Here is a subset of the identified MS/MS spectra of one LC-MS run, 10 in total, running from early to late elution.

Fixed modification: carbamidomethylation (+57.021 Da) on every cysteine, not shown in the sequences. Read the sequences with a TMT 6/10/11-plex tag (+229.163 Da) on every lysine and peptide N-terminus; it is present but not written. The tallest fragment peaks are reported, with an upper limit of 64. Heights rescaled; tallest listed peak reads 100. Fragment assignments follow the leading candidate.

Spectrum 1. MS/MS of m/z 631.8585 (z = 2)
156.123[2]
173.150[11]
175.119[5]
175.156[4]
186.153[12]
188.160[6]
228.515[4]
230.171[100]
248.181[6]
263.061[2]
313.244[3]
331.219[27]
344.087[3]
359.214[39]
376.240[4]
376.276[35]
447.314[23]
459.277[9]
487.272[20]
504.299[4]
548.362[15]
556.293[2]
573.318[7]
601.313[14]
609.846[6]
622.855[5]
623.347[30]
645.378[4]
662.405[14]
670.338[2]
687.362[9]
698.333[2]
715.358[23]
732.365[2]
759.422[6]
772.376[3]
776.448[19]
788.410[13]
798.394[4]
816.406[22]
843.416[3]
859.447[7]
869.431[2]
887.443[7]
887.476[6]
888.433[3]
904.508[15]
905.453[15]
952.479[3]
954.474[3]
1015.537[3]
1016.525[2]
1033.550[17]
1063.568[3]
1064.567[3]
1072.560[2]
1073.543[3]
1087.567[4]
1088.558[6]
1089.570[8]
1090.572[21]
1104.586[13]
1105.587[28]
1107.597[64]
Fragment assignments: y1 +K (376.276); y2 +A (447.314); y3 +T (548.362); y4 +N (662.405); y5 +N (776.448); y6 +Q (904.508); b1 +E (359.214); b2 +Q (487.272); b3 +N (601.313); b4 +N (715.358); b5 +T (816.406); b6 +A (887.443); y4-17 (645.378); y5-17 (759.422); y6-17 (887.476); b4-17 (698.333); b5-18 (798.394); b6-18 (869.431); a1 (331.219); a2 (459.277); a3 (573.318); a4 (687.362); a5 (788.410); a6 (859.447); parent-18(2+) (622.855); parent-17(2+) (623.347); intact tag (230.171)
Top hit: EQNNTAK (very high, 99%)
Precursor error: -0.6 ppm
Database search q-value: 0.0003
Protein's organism: Saccharomyces cerevisiae
Measured neutral mass: 1261.702 Da
Order not fixed by the main ion series: none

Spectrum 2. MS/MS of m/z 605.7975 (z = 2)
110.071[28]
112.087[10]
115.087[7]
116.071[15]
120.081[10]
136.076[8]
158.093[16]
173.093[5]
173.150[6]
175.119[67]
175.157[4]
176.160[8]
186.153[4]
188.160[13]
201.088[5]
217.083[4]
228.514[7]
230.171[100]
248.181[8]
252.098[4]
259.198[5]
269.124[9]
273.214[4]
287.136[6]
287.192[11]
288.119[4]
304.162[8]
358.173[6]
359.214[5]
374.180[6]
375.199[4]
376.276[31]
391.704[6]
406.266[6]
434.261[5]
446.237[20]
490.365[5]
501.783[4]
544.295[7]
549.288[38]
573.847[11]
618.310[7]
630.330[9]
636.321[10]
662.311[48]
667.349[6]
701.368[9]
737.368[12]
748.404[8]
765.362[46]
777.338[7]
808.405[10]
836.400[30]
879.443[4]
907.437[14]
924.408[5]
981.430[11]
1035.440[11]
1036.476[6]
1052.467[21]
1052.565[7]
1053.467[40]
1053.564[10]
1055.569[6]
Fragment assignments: y1 +R (175.119); y2 +E (304.162); y3 +A (375.199); y4 +A (446.237); y6 +SE (662.311); y7 +D (777.338); y8 +F (924.408); b1 +G (287.192); b2 +F (434.261); b3 +D (549.288); b4 +S (636.321); b5 +E (765.362); b6 +A (836.400); b7 +A (907.437); b8 +E (1036.476); y1-17 (158.093); y2-17 (287.136); y3-17 (358.173); b4-18 (618.310); a1 (259.198); a2 (406.266); a5 (737.368); a6 (808.405); a7 (879.443); internal EA-28 (173.093); internal EA (201.088); internal SE (217.083); internal SEA (288.119); Imm-R-17 (112.087); Imm-F (120.081); intact tag (230.171)
Top hit: GFDSEAAER (very high, 99%)
Precursor error: -2.0 ppm
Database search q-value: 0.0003
Protein's organism: Saccharomyces cerevisiae
Measured neutral mass: 1209.580 Da
Order not fixed by the main ion series: none

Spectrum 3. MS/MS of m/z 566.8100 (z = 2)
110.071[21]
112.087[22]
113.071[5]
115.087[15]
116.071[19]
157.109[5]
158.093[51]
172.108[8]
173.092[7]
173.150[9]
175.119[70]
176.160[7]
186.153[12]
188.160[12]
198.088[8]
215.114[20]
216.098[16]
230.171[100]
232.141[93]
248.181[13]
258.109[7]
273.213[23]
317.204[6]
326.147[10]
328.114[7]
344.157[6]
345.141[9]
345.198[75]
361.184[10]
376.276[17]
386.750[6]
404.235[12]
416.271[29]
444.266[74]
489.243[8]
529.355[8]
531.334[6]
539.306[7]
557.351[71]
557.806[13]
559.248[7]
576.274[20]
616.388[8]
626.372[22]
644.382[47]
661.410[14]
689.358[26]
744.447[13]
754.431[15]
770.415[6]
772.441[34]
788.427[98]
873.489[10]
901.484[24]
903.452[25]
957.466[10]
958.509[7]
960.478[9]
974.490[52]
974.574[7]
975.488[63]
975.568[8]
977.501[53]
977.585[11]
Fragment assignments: y1 +R (175.119); y2 +G (232.141); y3 +E (361.184); y4 +Q (489.243); y5 +S (576.274); y6 +L (689.358); y7 +V (788.427); b1 +D (345.198); b2 +V (444.266); b3 +L (557.351); b4 +S (644.382); b5 +Q (772.441); b6 +E (901.484); b7 +G (958.509); y1-18 (157.109); y1-17 (158.093); y2-17 (215.114); y3-17 (344.157); y5-17 (559.248); y7-18 (770.415); b4-18 (626.372); b5-18 (754.431); a1 (317.204); a2 (416.271); a3 (529.355); a4 (616.388); a5 (744.447); a6 (873.489); parent-18(2+) (557.806); internal SQ-18 (198.088); internal SQ (216.098); internal QE (258.109); internal SQE (345.141); Imm-R-17 (112.087); intact tag (230.171)
Top hit: DVLSQEGR (very high, 99%)
Precursor error: -2.9 ppm
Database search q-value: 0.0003
Protein's organism: Saccharomyces cerevisiae
Measured neutral mass: 1131.605 Da
Order not fixed by the main ion series: none

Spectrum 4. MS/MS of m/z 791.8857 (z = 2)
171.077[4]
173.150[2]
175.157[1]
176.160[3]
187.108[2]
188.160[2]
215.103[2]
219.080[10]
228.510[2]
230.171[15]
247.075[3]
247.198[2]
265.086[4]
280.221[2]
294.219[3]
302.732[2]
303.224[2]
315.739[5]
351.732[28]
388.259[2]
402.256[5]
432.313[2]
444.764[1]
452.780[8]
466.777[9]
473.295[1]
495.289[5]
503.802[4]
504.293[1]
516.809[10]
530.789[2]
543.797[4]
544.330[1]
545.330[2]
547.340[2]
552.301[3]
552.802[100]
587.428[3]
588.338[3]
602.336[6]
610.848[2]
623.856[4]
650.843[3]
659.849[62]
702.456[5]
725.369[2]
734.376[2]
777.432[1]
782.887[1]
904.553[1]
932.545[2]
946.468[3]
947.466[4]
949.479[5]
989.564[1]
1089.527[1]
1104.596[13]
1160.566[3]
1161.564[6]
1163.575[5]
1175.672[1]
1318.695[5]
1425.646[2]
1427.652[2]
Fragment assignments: y2 +MD (265.086); b1 +K (587.428); b2 +D (702.456); b4 +TE (932.545); b5 +G (989.564); b5(2+) (495.289); b6 +D (1104.596); b6(2+) (552.802); b7(2+) +V (602.336); b8 +D (1318.695); b8(2+) (659.849); b9(2+) +M (725.369); y2-18 (247.075); b6-18(2+) (543.797); b8-18(2+) (650.843); a4 (904.553); parent-18(2+) (782.887); internal DV-28 (187.108); internal DV (215.103); intact tag (230.171)
Top hit: KDTEGDVDMD (very high, 99%)
Precursor error: -1.9 ppm
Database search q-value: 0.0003
Protein's organism: Saccharomyces cerevisiae
Measured neutral mass: 1581.757 Da
Order not fixed by the main ion series: T3-E4

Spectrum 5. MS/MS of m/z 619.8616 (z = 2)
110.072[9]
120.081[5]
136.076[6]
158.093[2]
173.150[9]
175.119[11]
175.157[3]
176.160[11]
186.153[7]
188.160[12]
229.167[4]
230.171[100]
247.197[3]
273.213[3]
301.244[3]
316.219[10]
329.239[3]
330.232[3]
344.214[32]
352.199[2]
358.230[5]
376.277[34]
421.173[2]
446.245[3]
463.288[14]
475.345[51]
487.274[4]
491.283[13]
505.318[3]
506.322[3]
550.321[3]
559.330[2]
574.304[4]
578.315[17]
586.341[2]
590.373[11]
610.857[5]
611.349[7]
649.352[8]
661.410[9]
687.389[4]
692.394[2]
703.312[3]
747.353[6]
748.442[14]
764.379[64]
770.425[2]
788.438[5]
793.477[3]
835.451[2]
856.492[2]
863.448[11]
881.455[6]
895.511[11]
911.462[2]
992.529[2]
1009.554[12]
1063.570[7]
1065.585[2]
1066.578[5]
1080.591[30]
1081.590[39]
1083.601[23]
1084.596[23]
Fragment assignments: y1 +K (376.277); y2 +V (475.345); y3 +D (590.373); y4 +A (661.410); y5 +S (748.442); y6 +F (895.511); b1 +N (344.214); b2 +F (491.283); b3 +S (578.315); b4 +A (649.352); b5 +D (764.379); b6 +V (863.448); b5-17 (747.353); a1 (316.219); a2 (463.288); a3 (550.321); a6 (835.451); parent-18(2+) (610.857); parent-17(2+) (611.349); internal FSAD (421.173); Imm-F (120.081); intact tag (230.171)
Top hit: NFSADVK (very high, 99%)
Precursor error: +1.1 ppm
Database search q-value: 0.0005
Protein's organism: Saccharomyces cerevisiae
Measured neutral mass: 1237.709 Da
Order not fixed by the main ion series: none

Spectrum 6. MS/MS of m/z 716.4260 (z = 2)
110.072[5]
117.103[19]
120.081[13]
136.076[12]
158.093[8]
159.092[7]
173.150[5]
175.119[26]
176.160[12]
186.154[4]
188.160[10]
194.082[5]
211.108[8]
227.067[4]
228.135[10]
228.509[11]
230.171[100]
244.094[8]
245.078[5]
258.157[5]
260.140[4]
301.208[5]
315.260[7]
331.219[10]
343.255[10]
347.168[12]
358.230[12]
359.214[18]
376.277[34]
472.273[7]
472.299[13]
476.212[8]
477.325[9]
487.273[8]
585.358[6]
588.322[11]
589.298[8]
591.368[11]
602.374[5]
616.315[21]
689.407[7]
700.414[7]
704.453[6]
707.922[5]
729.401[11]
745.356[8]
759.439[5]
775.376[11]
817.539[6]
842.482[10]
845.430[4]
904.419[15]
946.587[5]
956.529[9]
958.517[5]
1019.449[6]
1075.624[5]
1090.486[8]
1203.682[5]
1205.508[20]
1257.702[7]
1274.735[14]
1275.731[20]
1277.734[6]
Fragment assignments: y1 +K (376.277); b1 +Q (358.230); b2 +E (487.273); b3 +E (616.315); b4 +E (745.356); a3 (588.322); parent-17(2+) (707.922); intact tag (230.171)
Top hit: QEEEVLVK (high, 90%)
Precursor error: -0.8 ppm
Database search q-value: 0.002
Protein's organism: Saccharomyces cerevisiae
Measured neutral mass: 1430.837 Da
Order not fixed by the main ion series: V5-V7

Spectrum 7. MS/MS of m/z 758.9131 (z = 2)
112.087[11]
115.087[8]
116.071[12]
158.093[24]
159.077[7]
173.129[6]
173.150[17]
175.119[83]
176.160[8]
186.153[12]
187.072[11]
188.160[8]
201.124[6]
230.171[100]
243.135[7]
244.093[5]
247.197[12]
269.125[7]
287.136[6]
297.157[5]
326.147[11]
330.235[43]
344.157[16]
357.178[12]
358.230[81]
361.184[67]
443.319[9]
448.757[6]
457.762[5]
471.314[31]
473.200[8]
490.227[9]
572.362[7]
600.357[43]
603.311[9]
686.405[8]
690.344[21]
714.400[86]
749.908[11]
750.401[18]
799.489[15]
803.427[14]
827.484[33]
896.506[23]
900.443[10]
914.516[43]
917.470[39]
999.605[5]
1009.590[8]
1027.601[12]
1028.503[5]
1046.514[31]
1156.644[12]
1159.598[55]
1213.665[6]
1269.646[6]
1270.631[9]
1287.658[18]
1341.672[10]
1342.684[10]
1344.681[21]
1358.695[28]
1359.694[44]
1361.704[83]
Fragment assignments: y1 +R (175.119); y3 +GE (361.184); y4 +E (490.227); y5 +L (603.311); y6 +S (690.344); y7 +I (803.427); y8 +N (917.470); y9 +E (1046.514); y10 +L (1159.598); b1 +Q (358.230); b2 +L (471.314); b3 +E (600.357); b4 +N (714.400); b5 +I (827.484); b6 +S (914.516); b7 +L (1027.601); b8 +E (1156.644); b9 +G (1213.665); y1-17 (158.093); y2-17 (287.136); y3-17 (344.157); y4-17 (473.200); y8-17 (900.443); y9-18 (1028.503); b6-18 (896.506); b7-18 (1009.590); a1 (330.235); a2 (443.319); a3 (572.362); a4 (686.405); a5 (799.489); a7 (999.605); parent-18(2+) (749.908); parent-17(2+) (750.401); internal EG-28 (159.077); internal IS-28 (173.129); internal EG (187.072); internal IS (201.124); internal LE (243.135); internal EN (244.093); internal LEN (357.178); Imm-R-17 (112.087); intact tag (230.171)
Top hit: QLENISLEGER (very high, 99%)
Precursor error: +1.4 ppm
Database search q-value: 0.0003
Protein's organism: Saccharomyces cerevisiae
Measured neutral mass: 1515.812 Da
Order not fixed by the main ion series: none

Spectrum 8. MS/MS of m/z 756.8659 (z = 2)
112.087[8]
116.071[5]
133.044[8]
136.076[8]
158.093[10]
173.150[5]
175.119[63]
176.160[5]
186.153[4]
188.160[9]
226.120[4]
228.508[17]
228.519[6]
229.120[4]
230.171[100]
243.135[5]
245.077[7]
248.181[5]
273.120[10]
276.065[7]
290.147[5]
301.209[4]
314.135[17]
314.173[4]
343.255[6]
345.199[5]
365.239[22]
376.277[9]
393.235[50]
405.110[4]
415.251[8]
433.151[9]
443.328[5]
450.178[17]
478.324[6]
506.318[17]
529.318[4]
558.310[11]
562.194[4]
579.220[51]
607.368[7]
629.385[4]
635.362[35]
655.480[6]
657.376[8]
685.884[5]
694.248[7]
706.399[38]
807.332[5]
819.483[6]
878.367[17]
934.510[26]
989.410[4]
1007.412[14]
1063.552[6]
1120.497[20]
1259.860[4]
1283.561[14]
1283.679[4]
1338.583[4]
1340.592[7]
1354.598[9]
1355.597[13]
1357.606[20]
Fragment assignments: y1 +R (175.119); y2 +D (290.147); y3 +C (450.178); y4 +E (579.220); y5 +D (694.248); y6 +L (807.332); y7 +A (878.367); y8 +E (1007.412); y9 +I (1120.497); b1 +Y (393.235); b2 +I (506.318); b3 +E (635.362); b4 +A (706.399); b5 +L (819.483); b6 +D (934.510); b7 +E (1063.552); y1-17 (158.093); y2-17 (273.120); y3-17 (433.151); y4-17 (562.194); y8-18 (989.410); a1 (365.239); a2 (478.324); a3 (607.368); internal LD (229.120); internal IE (243.135); internal DE (245.077); internal CD (276.065); internal IEA (314.173); internal DEC (405.110); Imm-R-17 (112.087); Imm-C(cam) (133.044); Imm-Y (136.076); intact tag (230.171)
Top hit: YIEALDECDR (very high, 99%)
Precursor error: +2.9 ppm
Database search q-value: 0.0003
Protein's organism: Saccharomyces cerevisiae
Measured neutral mass: 1511.717 Da
Order not fixed by the main ion series: none

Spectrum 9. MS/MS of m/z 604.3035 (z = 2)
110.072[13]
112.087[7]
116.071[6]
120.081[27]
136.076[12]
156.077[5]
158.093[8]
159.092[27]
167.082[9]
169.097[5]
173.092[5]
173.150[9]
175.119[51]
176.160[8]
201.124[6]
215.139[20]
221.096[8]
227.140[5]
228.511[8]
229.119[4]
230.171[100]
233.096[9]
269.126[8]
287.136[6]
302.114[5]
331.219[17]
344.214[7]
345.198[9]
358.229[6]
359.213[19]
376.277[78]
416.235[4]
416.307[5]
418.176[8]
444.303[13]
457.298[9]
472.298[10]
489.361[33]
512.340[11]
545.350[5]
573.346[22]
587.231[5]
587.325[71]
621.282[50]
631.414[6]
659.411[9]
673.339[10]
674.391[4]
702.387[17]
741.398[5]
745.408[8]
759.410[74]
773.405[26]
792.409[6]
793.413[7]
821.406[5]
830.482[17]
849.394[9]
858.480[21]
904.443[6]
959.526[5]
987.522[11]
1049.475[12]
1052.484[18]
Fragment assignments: y1 +R (175.119); y4 +WME (621.282); y6 +LD (849.394); b1 +E (359.213); b2 +L (472.298); b3 +D (587.325); b4 +W (773.405); b5 +M (904.443); y1-17 (158.093); y2-17 (287.136); y3-17 (418.176); a1 (331.219); a2 (444.303); a4 (745.408); Imm-R-17 (112.087); Imm-W (159.092); intact tag (230.171)
Top hit: ELDWMER (very high, 99%)
Precursor error: +1.5 ppm
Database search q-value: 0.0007
Measured neutral mass: 1206.592 Da
Order not fixed by the main ion series: none

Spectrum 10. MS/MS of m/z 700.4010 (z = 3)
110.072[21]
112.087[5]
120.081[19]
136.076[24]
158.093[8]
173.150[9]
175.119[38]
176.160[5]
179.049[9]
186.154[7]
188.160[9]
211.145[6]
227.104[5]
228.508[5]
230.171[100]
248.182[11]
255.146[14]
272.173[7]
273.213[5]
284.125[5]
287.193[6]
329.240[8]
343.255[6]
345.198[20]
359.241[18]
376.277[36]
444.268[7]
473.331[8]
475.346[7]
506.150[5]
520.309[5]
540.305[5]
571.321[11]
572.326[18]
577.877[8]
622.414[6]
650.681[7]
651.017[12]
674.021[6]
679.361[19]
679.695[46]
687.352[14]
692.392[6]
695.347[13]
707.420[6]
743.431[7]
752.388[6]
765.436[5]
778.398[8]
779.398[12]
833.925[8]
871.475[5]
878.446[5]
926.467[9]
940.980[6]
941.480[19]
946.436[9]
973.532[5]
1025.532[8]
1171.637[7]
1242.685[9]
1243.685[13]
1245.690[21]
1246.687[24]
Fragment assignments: y1 +R (175.119); y3 +AI (359.241); y5 +PD (571.321); y8(2+) +LIK (577.877); y11(2+) +GSD (707.420); b1 +D (345.198); b2 +V (444.268); b3 +Q (572.326); y1-17 (158.093); Imm-R-17 (112.087); intact tag (230.171)
Top hit: DVQNGSDLIKPDAIR (very high, 99%)
Precursor error: +1.1 ppm
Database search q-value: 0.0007
Protein's organism: Saccharomyces cerevisiae
Measured neutral mass: 2098.181 Da
Order not fixed by the main ion series: G5-D7, L8-K10, P11-D12, A13-I14

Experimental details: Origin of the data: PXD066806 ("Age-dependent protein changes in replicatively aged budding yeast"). The sample comes from Saccharomyces cerevisiae. Recorded for this sample: strain: BY4743 (diploid); material: isolated nuclei. The peptides come from proteins digested with trypsin. Mass spectrometer used: Q Exactive.